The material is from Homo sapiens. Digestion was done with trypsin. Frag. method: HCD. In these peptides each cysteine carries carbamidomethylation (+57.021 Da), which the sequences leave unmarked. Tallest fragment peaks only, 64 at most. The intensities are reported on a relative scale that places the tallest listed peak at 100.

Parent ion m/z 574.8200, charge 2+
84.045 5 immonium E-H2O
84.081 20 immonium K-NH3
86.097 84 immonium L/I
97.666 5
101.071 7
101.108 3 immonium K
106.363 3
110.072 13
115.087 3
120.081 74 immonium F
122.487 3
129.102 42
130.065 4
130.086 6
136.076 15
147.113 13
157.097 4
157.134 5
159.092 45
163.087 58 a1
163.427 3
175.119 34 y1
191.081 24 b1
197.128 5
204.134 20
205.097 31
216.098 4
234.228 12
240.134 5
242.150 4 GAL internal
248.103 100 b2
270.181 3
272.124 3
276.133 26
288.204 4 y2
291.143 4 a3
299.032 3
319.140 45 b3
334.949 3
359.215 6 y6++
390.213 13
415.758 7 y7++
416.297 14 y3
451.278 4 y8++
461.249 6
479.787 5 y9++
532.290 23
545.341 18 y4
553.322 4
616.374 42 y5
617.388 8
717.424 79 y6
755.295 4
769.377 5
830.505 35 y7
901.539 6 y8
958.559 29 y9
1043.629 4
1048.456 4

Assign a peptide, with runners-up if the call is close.
[+43.0058]-FGALTAEKLR
Confidence in the match: high

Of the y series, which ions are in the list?
y1, y2, y3, y4, y5, y6, y7, y8 and y9.

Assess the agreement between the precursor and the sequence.
Error -8.3 ppm vs. calculated m/z 574.8248.

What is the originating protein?
Acyl-protein thioesterase 2 (LYPLA2, O95372), residues 183 to 192.